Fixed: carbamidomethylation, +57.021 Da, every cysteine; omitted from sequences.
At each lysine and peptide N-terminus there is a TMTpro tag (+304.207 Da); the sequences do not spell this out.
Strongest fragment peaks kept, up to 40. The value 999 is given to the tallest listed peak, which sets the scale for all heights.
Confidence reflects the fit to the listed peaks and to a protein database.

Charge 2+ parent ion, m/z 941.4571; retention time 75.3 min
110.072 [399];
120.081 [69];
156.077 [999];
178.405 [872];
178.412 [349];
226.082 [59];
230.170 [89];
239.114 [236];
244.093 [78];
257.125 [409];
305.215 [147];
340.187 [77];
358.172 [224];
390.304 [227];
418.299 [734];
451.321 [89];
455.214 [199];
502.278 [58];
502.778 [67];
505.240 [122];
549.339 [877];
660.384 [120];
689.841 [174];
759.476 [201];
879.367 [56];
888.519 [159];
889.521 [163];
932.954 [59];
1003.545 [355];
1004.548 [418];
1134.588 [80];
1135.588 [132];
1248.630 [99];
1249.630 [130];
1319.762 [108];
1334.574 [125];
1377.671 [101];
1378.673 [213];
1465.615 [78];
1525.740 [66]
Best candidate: IMPLEDMNEFTTH - 99%
Chemical formula: C76[13C]7H129N17[15N]2O26S2; Bond coverage: 11 of 12; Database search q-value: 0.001; Source protein: Replication protein A 32 kDa subunit (RPA2, P15927); Protein's organism: Homo sapiens; Measured neutral mass: 1880.900 Da; Order taken from the database: P3-L4
What each peak is:
156.077: y1
257.125: y2
358.172: y3
505.240: y4
879.367: y7
418.299: b1
549.339: b2
759.476: b4
888.519: b5
1003.545: b6
1134.588: b7
1248.630: b8
1377.671: b9
239.114: y2-H2O
390.304: a1
226.082: internal NE-H2O
244.093: internal NE
340.187: internal PLE
455.214: internal PLED
110.072: imm(H)
120.081: imm(F)
305.215: cleaved tag
889.521: b5 isotope
1004.548: b6 isotope
1249.630: b8 isotope

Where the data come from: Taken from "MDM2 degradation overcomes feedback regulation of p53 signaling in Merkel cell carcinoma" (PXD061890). Derived from Homo sapiens. Protease for the digest: trypsin. Setup: Orbitrap Fusion Lumos, HCD.